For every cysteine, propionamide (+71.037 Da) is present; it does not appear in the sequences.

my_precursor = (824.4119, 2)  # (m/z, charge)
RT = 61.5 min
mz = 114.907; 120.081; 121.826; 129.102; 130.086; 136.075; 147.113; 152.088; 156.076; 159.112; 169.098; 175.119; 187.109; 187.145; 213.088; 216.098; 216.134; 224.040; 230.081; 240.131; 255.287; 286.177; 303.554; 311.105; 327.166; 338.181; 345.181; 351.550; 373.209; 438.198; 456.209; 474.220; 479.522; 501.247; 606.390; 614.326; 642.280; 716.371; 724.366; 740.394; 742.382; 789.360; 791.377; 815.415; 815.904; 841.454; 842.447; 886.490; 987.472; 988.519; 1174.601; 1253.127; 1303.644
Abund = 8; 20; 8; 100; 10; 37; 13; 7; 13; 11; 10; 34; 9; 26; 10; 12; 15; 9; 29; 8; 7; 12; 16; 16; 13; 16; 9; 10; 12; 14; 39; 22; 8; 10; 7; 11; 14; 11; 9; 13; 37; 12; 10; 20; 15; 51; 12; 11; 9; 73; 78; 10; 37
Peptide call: ESKEWFVQLYYR
Probability correct: 99%
Mods: none; Chemical formula: C79H110N18O21; Theoretical neutral mass: 1646.8093 Da; Mass error: -0.0 ppm; Share of listed intensity explained: 56%; Bond coverage: 10 of 11; Protein match: Lysophosphatidic acid phosphatase type 6 (ACP6, A6H757); Location: 369-380; Order taken from the database: E1-S2
What each peak is:
- 1174.601: y8+
- 988.519: y7+
- 841.454: y6+
- 456.209: b4-H2O+
- 1303.644: y9+
- 136.075: immonium Y
- 742.382: y5+
- 175.119: y1+
- 474.220: b4+
- 815.415: prec-H2O++
- 120.081: immonium F
- 338.181: y2+
- 216.134: internal SK
- 815.904: prec-NH3++
- 642.280: b5-H2O+
- 327.166: b3-H2O+
- 789.360: b6-H2O+
- 614.326: y4+
- 716.371: y10++
- 501.247: y3+
- 345.181: b3+

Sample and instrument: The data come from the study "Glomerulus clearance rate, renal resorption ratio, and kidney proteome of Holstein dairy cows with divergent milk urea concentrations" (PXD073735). Species of origin: Bos taurus. Experimental condition: strain: German Holstein; material: kidney cortex and medulla; medium: total mixed ration, 15% crude protein. Protein digestion was performed with trypsin. Instrument = Q Exactive HF.